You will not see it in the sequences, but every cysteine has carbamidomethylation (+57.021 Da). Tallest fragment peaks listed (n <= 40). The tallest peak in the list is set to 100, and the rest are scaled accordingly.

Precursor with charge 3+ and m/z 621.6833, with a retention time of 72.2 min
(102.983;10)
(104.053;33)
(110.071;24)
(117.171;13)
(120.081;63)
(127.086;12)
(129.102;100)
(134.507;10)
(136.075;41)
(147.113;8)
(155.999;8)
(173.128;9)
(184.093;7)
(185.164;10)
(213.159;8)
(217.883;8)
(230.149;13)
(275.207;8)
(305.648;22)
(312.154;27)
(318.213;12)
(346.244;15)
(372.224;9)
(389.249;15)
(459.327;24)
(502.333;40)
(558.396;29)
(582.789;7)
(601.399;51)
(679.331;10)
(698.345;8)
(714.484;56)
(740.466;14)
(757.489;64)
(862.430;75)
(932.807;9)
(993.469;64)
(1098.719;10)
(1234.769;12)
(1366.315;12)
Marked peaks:
- y1, 147.113
- y2, 318.213
- y3, 389.249
- y4, 502.333
- y5, 601.399
- y7, 757.489
- b2, 230.149
- b8, 862.430
- b9, 993.469
- y1-H2O, 129.102
- y3-NH3, 372.224
- y7-NH3, 740.466
- internal VL-CO, 185.164
- internal VL, 213.159
- internal PVD, 312.154
- imm. M, 104.053
- imm. F, 120.081
Likeliest peptide: TKFSSPVDMLGVVLAK(+43.01)K
Probability correct: 90%
Could also be: n/a
Molecular formula: C84H143N21O24S | Precursor mass error: -2.9 ppm | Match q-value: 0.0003 | Measured neutral mass: 1862.028 Da

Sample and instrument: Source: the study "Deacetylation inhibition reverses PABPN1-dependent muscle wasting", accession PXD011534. Taxonomy: Mus musculus. Sample conditions: genotype: PABPN1 knockdown (shRNA); extract: acetyl-lysine peptide enrichment. Enzymatic digestion was performed using trypsin. Instrument used: Q Exactive.